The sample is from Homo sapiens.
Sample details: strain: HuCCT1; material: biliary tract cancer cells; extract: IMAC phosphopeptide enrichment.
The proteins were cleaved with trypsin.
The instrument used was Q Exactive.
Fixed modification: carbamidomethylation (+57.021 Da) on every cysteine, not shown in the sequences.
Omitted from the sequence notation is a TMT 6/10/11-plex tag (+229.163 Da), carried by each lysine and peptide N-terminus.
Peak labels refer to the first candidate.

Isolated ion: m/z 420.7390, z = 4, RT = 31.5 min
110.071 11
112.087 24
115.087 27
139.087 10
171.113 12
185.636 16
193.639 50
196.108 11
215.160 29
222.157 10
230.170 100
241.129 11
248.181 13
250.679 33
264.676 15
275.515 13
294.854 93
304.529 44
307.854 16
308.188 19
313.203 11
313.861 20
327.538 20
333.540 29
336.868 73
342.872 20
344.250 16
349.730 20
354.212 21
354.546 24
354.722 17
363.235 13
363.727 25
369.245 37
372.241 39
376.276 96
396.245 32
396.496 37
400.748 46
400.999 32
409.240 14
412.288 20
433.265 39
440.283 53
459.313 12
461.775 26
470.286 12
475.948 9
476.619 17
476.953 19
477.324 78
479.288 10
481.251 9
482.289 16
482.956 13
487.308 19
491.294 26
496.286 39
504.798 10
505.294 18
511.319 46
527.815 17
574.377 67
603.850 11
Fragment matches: y1 +K 376.28, y2 +T 477.32, y3 +P 574.38, b1++ +R 193.64, b3++ +AA 264.68, b4++ +P 313.20, b5++ +T 363.73, b6+++ +R 294.85, b7++ +G 470.29, b7+++ 313.86, y2-H2O 459.31, y7-H3PO4++ 479.29, y8-H3PO4++ 527.82, b2-NH3 440.28, b3-NH3 511.32, b5-H2O++ 354.72, b6-NH3++ 433.27, b7-NH3++ 461.78, b8-H3PO4++ 504.80, b10-H3PO4++ 603.85, precursor-H3PO4++++ 396.25, immonium R-NH3 112.09, cleaved tag 230.17, precursor-H3PO4++++ iso1 396.50
Candidates, best first:
1. RAAPTRGS(ph)PTK: 0.90
2. RAAPT(ph)RGSPTK: 0.05
Modifications: phosphorylation on S8
Protein's organism: Homo sapiens
Observed mass: 1678.927 Da
Residues whose order the peaks leave open: none